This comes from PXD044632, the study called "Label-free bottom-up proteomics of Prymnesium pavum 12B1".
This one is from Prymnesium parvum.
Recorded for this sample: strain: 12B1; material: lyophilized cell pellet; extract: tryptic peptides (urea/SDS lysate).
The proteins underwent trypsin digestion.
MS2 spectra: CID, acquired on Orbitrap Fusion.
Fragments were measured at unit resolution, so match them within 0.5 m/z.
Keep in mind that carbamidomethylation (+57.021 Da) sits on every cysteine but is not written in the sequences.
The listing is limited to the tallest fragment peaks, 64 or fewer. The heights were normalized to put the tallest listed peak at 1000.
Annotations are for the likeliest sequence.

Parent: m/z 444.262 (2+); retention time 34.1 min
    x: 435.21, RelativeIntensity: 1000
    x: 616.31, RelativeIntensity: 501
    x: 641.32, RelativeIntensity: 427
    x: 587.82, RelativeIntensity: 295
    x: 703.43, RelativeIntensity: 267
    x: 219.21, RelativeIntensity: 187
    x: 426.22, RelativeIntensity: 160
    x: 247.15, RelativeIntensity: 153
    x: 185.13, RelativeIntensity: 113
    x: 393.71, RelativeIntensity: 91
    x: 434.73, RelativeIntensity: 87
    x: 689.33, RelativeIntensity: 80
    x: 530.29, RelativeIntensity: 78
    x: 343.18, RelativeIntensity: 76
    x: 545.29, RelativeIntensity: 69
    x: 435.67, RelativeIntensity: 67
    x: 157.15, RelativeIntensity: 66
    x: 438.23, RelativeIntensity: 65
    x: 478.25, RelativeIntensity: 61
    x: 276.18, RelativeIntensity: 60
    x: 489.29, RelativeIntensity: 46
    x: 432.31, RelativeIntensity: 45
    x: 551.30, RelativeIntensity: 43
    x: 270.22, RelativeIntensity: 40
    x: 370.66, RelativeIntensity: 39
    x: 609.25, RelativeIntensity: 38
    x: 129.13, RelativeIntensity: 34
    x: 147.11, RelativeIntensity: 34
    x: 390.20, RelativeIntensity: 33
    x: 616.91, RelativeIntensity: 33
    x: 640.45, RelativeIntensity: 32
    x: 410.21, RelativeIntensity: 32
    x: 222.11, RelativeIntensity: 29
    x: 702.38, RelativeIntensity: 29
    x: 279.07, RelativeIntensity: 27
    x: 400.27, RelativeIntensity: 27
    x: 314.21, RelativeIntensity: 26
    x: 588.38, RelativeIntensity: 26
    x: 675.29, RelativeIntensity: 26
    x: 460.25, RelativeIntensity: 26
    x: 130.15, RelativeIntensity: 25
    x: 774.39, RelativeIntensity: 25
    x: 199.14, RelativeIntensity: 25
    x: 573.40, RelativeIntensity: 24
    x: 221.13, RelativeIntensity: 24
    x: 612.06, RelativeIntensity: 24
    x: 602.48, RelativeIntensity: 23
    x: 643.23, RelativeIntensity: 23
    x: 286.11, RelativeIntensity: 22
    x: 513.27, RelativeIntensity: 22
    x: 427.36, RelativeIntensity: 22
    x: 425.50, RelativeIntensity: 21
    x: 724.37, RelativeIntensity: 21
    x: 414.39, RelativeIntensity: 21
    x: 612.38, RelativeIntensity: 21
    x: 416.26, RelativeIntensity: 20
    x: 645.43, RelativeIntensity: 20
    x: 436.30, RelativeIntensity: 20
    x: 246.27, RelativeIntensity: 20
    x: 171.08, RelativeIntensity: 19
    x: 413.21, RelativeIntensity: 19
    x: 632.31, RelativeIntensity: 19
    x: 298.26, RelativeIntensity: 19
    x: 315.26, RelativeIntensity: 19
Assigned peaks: 147.11 = y1, 276.18 = y2, 390.20 = y3, 489.29 = y4, 602.48 = y5, 703.43 = y6, 774.39 = y7, 185.13 = b2, 286.11 = b3, 612.38 = b6, 129.13 = y1-H2O, 724.37 = b7-NH3, 157.15 = a2, 435.21 = parent-H2O++
Top hit: IATLVNEK [99%]
Matched intensity: 35% | Cleavages seen: 7 of 7 | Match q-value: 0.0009 | Protein match: DNA topoisomerase (ATP-hydrolyzing) (AB1Y20_011165, A0AB34INT5) | Protein positions: 310-317